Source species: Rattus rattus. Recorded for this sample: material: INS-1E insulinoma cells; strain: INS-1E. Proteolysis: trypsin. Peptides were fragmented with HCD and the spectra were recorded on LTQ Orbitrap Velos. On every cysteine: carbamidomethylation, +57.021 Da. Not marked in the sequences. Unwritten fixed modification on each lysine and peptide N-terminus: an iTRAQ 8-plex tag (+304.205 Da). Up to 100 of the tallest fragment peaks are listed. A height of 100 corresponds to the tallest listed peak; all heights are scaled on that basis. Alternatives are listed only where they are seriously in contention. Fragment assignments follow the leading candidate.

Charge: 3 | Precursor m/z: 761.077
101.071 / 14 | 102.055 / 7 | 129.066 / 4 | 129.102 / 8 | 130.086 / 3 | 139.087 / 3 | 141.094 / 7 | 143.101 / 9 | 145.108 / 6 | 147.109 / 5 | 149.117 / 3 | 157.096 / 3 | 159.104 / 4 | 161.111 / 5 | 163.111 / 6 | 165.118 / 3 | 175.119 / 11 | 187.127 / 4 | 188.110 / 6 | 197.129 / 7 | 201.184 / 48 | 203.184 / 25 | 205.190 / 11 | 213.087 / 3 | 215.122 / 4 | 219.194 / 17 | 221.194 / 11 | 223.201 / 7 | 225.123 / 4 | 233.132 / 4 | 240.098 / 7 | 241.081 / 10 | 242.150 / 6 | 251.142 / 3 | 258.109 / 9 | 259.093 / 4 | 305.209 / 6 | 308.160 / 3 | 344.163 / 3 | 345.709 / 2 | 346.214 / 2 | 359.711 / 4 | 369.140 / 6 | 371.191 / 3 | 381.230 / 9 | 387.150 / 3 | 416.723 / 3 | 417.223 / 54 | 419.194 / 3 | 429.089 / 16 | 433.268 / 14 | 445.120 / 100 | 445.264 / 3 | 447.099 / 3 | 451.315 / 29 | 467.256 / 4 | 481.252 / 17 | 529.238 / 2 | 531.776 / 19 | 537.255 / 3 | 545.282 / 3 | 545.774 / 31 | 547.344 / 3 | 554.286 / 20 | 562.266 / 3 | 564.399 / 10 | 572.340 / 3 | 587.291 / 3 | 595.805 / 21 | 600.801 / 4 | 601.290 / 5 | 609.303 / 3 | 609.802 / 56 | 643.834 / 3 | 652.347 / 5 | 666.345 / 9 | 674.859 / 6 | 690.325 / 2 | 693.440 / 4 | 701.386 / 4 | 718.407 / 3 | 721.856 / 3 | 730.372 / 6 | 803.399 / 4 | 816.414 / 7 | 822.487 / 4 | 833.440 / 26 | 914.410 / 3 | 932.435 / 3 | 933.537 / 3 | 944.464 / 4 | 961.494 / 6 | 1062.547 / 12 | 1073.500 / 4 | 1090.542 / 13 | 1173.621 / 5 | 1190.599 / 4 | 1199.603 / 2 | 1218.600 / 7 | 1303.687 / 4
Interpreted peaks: 451.315: y1 +K, 564.399: y2 +I, 693.440: y3 +E, 822.487: y4 +E, 433.268: b1 +Q, 718.407: b3 +RE, 359.711: b3²⁺, 833.440: b4 +D, 417.223: b4²⁺, 961.494: b5 +Q, 481.252: b5²⁺, 1090.542: b6 +E, 545.774: b6²⁺, 1218.600: b7 +Q, 609.802: b7²⁺, 666.345: b8²⁺ +L, 730.372: b9²⁺ +Q, 467.256: y5-NH3²⁺, 1303.687: y8-NH3, 652.347: y8-NH3²⁺, 572.340: b2-NH3, 701.386: b3-NH3, 816.414: b4-NH3, 944.464: b5-NH3, 1073.500: b6-NH3, 537.255: b6-NH3²⁺, 600.801: b7-H2O²⁺, 601.290: b7-NH3²⁺, 721.856: b9-NH3²⁺, 1062.547: a6, 1190.599: a7, 369.140: internal QEE-H2O, 371.191: internal EQL, 387.150: internal QEE, 529.238: internal REDQ, 101.071: imm(Q), 102.055: imm(E), 305.209: cleaved tag
Proposed peptide: QREDQEQLQEEIK (high)
PTMs: only the fixed ones | Calculated mass: 2280.2171 Da | Cleavages seen: 11 of 12 | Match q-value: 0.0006 | Stretches of unproven order: R2-E3